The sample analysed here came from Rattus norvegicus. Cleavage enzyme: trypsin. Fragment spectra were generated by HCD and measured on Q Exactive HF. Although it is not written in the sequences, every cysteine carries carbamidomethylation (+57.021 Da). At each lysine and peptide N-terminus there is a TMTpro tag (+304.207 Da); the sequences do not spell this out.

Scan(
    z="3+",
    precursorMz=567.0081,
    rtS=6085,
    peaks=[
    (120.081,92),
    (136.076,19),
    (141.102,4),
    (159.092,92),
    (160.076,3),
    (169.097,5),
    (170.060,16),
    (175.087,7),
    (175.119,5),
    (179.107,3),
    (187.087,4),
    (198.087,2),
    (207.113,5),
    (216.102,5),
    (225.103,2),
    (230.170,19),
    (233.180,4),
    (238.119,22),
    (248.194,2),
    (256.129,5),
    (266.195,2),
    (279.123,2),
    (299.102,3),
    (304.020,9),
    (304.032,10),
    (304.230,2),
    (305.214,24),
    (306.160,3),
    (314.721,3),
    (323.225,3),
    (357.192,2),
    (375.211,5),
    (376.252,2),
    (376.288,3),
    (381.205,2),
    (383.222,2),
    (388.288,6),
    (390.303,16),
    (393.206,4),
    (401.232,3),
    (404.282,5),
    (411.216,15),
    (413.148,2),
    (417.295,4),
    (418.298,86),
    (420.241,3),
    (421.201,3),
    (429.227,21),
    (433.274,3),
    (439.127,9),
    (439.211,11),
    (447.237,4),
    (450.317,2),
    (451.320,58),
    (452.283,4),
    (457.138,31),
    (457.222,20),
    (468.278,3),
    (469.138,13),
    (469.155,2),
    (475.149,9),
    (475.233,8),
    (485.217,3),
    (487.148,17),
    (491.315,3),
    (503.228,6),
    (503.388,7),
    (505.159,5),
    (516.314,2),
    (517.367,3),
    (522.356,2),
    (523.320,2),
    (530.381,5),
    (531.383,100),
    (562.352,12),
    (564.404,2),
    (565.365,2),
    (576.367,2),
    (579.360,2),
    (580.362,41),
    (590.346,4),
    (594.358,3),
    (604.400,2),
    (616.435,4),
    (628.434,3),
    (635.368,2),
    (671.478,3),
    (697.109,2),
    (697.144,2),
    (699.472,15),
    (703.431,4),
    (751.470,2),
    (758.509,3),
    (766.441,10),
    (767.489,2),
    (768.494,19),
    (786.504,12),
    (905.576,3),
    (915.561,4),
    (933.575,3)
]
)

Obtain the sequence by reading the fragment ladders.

The precursor at m/z 567.0081, charge 3+, has a neutral mass of 1698.002 Da.

y series, reading in from the C-terminus, initial value water plus a proton (19.018):
y1 451.320: +432.302 = K(+304.21)
y2 580.362: +129.042 = E
y3 766.441: +186.079 = W
Interval from the last y ion to the full peptide (MH+): 932.57 = an open gap

b series, reading in from the N-terminus, initial value a proton (1.007):
b1 418.298: +417.291 = L/I with the terminal +304.21
b2 531.383: +113.085 = L/I
b3 628.434: +97.051 = P
b4 699.472: +71.038 = A
b5 786.504: +87.032 = S
b6 933.575: +147.071 = F
Spacing between the final b ion and MH+ minus water: 747.42 = an open gap

Match: LLPASFWEK, calculated mass 1698.000 Da. The masses do not tell L from I, so that choice is not read from the ladders.

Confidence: high, 99%
Peak identities: 451.320 [y1]; 580.362 [y2]; 766.441 [y3]; 418.298 [b1]; 531.383 [b2]; 628.434 [b3]; 699.472 [b4]; 786.504 [b5]; 933.575 [b6]; 562.352 [y2-18]; 375.211 [y3-17^2+]; 768.494 [b5-18]; 915.561 [b6-18]; 390.303 [a1]; 503.388 [a2]; 671.478 [a4]; 758.509 [a5]; 905.576 [a6]; 141.102 [int PA-28]; 169.097 [int PA]; 238.119 [int PAS-18]; 256.129 [int PAS]; 120.081 [F immonium]; 159.092 [W immonium]; 305.214 [cleaved tag]